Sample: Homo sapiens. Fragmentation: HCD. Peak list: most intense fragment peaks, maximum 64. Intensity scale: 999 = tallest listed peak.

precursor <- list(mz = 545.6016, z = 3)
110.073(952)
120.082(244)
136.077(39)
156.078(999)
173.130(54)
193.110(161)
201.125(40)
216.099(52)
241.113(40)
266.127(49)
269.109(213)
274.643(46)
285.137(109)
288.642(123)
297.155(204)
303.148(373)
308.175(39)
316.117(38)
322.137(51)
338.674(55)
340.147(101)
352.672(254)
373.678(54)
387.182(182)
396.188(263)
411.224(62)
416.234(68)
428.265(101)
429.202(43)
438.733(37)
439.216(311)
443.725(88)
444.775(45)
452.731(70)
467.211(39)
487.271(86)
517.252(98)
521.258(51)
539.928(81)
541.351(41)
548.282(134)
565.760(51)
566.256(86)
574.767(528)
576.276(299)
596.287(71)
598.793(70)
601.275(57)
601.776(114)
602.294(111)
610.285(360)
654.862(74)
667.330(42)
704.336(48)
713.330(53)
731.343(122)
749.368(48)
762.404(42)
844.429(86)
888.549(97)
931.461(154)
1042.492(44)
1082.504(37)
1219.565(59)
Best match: HMAVHQSLEDALFH
Conf.: 99%
Modifications: none; Elemental formula: C72H107N21O21S; Monoisotopic mass: 1633.7671 Da; Precursor error: +9.7 ppm; Cleavages seen: 13 of 13
Ions assigned: 156.078 y1, 110.073 immonium H, 574.767 b10++, 303.148 y2, 610.285 b11++, 439.216 b4, 576.276 b5, 396.188 b7++, 352.672 b6++, 120.082 immonium F, 269.109 b2, 387.182 b7-H2O++, 931.461 y8, 548.282 a5, 288.642 b5++, 731.343 y6, 601.776 b11-NH3++, 602.294 y5, 285.137 y2-H2O, 340.147 b3, 517.252 b9++, 443.725 b8-H2O++, 844.429 y7, 487.271 y4, 566.256 b10-NH3++, 539.928 prec-NH3+++, 598.793 y10++, 452.731 b8++, 416.234 y3, 411.224 a4, 1219.565 b11, 601.275 b11-H2O++, 173.130 internal SL-CO, 713.330 y6-H2O, 216.099 internal QS, 565.760 b10-H2O++, 521.258 y9-H2O++, 322.137 b3-H2O, 266.127 internal HQ, 749.368 y13++, 704.336 b6, 1042.492 y9-NH3, 429.202 internal LEDA, 201.125 internal SL, 241.113 a2, 308.175 internal AVH, 316.117 internal EDA